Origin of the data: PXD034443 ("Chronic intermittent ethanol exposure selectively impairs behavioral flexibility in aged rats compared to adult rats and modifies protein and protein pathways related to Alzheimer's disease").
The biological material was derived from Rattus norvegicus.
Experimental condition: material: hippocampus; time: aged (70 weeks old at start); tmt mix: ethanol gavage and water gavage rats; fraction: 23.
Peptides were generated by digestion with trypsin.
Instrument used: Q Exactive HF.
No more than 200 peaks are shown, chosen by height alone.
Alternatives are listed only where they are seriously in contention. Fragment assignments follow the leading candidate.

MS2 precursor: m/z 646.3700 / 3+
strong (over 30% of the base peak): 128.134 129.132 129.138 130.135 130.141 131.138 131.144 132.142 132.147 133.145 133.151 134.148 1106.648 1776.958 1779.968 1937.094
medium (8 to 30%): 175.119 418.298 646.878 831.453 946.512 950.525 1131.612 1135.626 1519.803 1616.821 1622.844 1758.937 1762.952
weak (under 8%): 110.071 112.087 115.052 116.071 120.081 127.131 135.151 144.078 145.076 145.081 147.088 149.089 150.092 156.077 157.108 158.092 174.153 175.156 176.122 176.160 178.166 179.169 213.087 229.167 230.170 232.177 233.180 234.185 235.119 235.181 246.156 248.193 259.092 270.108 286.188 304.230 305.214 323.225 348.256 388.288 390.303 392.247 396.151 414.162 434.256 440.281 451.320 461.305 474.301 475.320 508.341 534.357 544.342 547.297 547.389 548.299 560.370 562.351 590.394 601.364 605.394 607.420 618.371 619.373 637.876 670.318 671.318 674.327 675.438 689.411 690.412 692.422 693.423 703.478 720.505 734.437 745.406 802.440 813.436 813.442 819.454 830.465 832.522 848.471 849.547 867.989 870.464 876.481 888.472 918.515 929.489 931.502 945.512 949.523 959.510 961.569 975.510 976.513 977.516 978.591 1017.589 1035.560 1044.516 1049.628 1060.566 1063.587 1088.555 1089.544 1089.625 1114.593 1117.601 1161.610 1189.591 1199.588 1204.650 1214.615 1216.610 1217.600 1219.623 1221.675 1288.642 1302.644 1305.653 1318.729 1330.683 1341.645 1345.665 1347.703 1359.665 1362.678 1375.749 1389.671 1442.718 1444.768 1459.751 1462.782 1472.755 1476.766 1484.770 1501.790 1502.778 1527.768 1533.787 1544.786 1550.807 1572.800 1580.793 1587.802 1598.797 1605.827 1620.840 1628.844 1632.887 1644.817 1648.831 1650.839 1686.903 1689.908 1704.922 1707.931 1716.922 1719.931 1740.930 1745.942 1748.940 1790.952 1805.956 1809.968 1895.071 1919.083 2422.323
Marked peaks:
y1 +R: 175.119
y2 +K(tmtpro): 607.420
y3 +I: 720.505
y4 +E: 849.547
y5 +E: 978.591
y6 +A: 1049.628
y7 +G: 1106.648
y8 +D: 1221.675
y9 +P: 1318.729
y10 +G: 1375.749
y11 +S: 1462.782
y12 +G: 1519.803
b1 +(tmtpro)-L: 418.298
b2 +G: 475.320
b3 +S: 562.351
b4 +G: 619.373
b6 +PD: 831.453
b7 +G: 888.472
b8 +A: 959.510
b9 +E: 1088.555
b10 +E: 1217.600
b11 +I: 1330.683
y1-H2O: 157.108
y1-NH3: 158.092
y2-NH3: 590.394
y3-NH3: 703.478
y4-NH3: 832.522
y5-NH3: 961.569
y7-NH3: 1089.625
y8-NH3: 1204.650
y11-H2O: 1444.768
y12-H2O: 1501.790
y12-NH3: 1502.778
b3-H2O: 544.342
b4-H2O: 601.364
b6-H2O: 813.442
b7-H2O: 870.464
b10-H2O: 1199.588
b12-NH3: 1745.942
a1: 390.303
a3: 534.357
a9: 1060.566
p: 1937.094
int. GPD: 270.108
int. EIK(tmtpro): 675.438
R-NH3 immonium: 112.087
intact tag: 305.214
tag reporter: 127.131
tag reporter: 128.134
tag reporter: 129.132
tag reporter: 129.138
tag reporter: 130.135
tag reporter: 130.141
tag reporter: 131.138
tag reporter: 131.144
tag reporter: 132.142
tag reporter: 132.147
tag reporter: 133.145
tag reporter: 133.151
tag reporter: 134.148
tag reporter: 135.151
y1 isotope: 176.122
Interpretation: (tmtpro)-LGSGPDGAEEIK(tmtpro)R
Confidence: 0.99
Modifications: a TMTpro tag on the N-terminus and a TMTpro tag on K12; Formula: C71[13C]14H143N19[15N]4O27; Precursor error: +0.4 ppm; Intensity explained: 64%; Bond coverage: 12 of 12; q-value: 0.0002; Species: Rattus norvegicus; Observed mass: 1936.088 Da; Order taken from the database: none